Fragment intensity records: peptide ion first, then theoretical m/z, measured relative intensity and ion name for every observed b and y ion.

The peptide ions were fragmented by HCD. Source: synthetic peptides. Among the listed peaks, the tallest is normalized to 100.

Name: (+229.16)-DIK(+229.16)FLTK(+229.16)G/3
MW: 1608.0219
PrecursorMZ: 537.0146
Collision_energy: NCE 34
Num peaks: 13
345.197 91 b(1)
408.273 44 b(3)^2
433.297 22 y(2)
458.281 20 b(2)
481.807 61 b(4)^2
534.345 65 y(3)
538.349 77 b(5)^2
576.381 42 y(6)^2
588.873 20 b(6)^2
632.923 100 y(7)^2
647.429 27 y(4)
794.497 21 y(5)
1075.692 3 b(5)

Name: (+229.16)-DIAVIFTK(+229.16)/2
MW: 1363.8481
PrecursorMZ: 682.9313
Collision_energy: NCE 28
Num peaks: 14
345.197 60 b(1)
376.276 38 y(1)
458.281 59 b(2)
477.323 42 y(2)
529.318 70 b(3)
624.392 76 y(3)
628.387 100 b(4)
737.476 74 y(4)
741.471 63 b(5)
836.544 35 y(5)
888.539 21 b(6)
907.581 42 y(6)
989.587 10 b(7)
1020.665 18 y(7)

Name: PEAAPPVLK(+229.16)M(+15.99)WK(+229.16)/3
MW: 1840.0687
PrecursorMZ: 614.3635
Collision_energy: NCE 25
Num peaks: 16
227.103 19 b(2)
298.140 25 b(3)
369.177 29 b(4)
376.276 3 y(1)
466.230 4 b(5)
533.828 2 y(4)^2
562.355 2 y(2)
590.370 3 y(5)^2
639.904 1 y(6)^2
662.351 1 b(7)
688.430 15 y(7)^2
709.390 1 y(3)
736.957 100 y(8)^2
772.475 12 y(9)^2
807.994 26 y(10)^2
872.515 6 y(11)^2

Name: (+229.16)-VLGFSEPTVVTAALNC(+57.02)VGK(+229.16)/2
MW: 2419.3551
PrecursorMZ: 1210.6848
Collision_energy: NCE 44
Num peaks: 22
329.239 100 b(1)
376.276 21 y(1)
433.297 46 y(2)
442.323 48 b(2)
499.344 64 b(3)
532.366 14 y(3)
646.413 41 b(4)
692.396 14 y(4)
733.445 32 b(5)
806.439 15 y(5)
844.466 10 y(14)^2
862.487 50 b(6)
919.523 8 y(6)
959.540 6 b(7)
990.560 7 y(7)
1060.588 14 b(8)
1061.598 11 y(8)
1159.656 7 b(9)
1162.645 5 y(9)
1258.724 3 b(10)
1261.714 2 y(10)
1359.772 1 b(11)

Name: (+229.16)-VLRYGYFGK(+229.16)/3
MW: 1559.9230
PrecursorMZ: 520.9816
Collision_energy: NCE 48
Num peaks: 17
299.716 19 b(3)^2
329.239 95 b(1)
376.276 24 y(1)
381.247 2 b(4)^2
409.758 5 b(5)^2
433.297 100 y(2)
442.323 41 b(2)
491.290 4 b(6)^2
564.824 3 b(7)^2
580.366 48 y(3)
593.335 2 b(8)^2
598.424 3 b(3)
616.853 2 y(8)^2
743.429 7 y(4)
800.450 15 y(5)
818.509 2 b(5)
963.514 5 y(6)

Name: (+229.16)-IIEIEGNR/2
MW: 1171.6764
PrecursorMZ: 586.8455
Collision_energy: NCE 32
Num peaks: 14
175.119 55 y(1)
289.162 3 y(2)
343.254 72 b(1)
346.183 96 y(3)
456.338 32 b(2)
475.226 10 y(4)
585.381 94 b(3)
588.310 46 y(5)
698.465 51 b(4)
717.353 33 y(6)
827.508 78 b(5)
830.437 100 y(7)
884.529 28 b(6)
998.572 31 b(7)

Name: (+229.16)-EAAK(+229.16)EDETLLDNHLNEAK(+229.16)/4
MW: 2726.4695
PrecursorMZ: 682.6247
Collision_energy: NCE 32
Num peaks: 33
359.213 4 b(1)
376.276 21 y(1)
402.245 2 y(5)^2
429.776 4 b(4)^2
430.250 2 b(2)
447.313 38 y(2)
470.774 16 y(6)^2
494.297 5 b(5)^2
501.287 1 b(3)
527.796 29 y(7)^2
551.811 37 b(6)^2
576.355 28 y(3)
585.309 3 y(8)^2
616.332 13 b(7)^2
641.851 2 y(9)^2
642.339 62 b(13)^3
666.856 26 b(8)^2
680.033 23 b(14)^3
690.398 100 y(4)
718.048 19 b(15)^3
723.398 32 b(9)^2
748.917 1 y(11)^2
761.062 13 b(16)^3
779.940 15 b(10)^2
784.741 3 b(17)^3
790.429 2 y(17)^3
803.482 33 y(5)
813.438 5 y(12)^2
837.454 74 b(11)^2
870.952 1 y(13)^2
894.475 69 b(12)^2
940.541 2 y(6)
963.004 4 b(13)^2

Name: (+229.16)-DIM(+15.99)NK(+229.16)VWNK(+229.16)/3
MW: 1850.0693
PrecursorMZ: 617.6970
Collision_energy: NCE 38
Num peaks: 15
345.197 99 b(1)
376.276 65 y(1)
458.281 33 b(2)
490.319 69 y(2)
538.812 28 b(5)^2
566.866 21 y(5)^2
588.347 26 b(6)^2
623.887 36 y(6)^2
676.398 100 y(3)
681.386 6 b(7)^2
697.405 5 y(7)^2
738.408 8 b(8)^2
753.947 10 y(8)^2
775.466 30 y(4)
1175.686 5 b(6)

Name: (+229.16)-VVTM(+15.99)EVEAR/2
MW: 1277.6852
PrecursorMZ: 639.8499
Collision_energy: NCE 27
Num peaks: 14
175.119 19 y(1)
246.156 100 y(2)
329.239 32 b(1)
375.199 2 y(3)
428.307 15 b(2)
474.267 23 y(4)
603.310 2 y(5)
676.390 3 b(4)
805.433 20 b(5)
851.393 8 y(7)
904.501 9 b(6)
950.461 18 y(8)
1033.544 52 b(7)
1104.581 8 b(8)